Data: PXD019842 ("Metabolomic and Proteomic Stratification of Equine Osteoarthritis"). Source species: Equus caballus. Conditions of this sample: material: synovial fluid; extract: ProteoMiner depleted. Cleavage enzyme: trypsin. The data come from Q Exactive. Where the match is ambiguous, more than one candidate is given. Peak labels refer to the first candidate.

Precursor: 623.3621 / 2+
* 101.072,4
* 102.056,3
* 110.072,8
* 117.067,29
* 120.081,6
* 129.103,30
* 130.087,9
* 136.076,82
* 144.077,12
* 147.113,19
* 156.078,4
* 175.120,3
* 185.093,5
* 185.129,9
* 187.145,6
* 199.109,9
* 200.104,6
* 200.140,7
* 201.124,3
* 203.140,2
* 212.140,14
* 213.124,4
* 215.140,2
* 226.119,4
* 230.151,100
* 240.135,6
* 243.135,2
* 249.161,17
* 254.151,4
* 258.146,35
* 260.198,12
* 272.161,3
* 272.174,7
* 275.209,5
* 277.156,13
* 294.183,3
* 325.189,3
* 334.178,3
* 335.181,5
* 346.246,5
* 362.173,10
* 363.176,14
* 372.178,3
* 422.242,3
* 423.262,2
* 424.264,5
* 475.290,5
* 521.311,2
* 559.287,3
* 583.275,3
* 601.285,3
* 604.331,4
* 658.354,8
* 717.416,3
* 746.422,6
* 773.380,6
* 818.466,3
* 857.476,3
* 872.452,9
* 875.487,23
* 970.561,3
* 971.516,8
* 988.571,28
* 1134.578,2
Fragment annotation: E immonium = 102.06, a1 = 117.07, y1-H2O = 129.10, y1-NH3 = 130.09, y1 = 147.11, int. TL-CO = 187.15, int. AK = 200.14, int. TL = 215.14, a2 = 230.15, b2-H2O = 240.14, int. LE = 243.14, int. LGT-H2O = 254.15, b2 = 258.15, int. LGT = 272.16, y2 = 275.21, y3 = 346.25, int. LEE = 372.18, y4 = 475.29, y5 = 604.33, y6 = 717.42, y7 = 818.47, y8-H2O = 857.48, y8 = 875.49, y9-H2O = 970.56, b9 = 971.52, y9 = 988.57
Candidate sequences: {"[Carbamidomethyl]-SLLGTLEEAKK": 0.60}